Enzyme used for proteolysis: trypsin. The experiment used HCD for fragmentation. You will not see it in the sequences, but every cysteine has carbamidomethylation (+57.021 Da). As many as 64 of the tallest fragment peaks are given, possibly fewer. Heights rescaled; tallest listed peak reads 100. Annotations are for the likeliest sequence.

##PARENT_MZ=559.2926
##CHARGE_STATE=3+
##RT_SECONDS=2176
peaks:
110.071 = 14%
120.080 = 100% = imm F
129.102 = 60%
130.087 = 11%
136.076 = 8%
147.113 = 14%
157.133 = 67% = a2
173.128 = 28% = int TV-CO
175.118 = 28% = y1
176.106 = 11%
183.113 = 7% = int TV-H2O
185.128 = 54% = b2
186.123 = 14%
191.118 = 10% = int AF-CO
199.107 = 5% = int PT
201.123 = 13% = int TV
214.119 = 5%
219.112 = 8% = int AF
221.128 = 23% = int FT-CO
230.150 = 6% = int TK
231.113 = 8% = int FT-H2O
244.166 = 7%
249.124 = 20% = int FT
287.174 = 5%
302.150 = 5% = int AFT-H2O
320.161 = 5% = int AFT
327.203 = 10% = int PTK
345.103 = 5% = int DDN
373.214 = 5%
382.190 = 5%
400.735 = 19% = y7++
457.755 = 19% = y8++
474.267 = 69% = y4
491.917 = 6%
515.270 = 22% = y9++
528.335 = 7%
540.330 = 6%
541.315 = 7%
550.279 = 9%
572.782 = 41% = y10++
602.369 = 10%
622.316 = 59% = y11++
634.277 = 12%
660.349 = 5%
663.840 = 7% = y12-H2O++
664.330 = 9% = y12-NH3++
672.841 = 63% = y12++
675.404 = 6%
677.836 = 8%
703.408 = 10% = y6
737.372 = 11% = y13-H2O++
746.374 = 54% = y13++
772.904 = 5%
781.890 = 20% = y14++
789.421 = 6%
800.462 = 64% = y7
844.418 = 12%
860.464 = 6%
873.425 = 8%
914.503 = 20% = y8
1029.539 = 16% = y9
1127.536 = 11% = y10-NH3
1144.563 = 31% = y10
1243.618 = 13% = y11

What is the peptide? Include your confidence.
  LAFTVDDNPTKPTTR: firm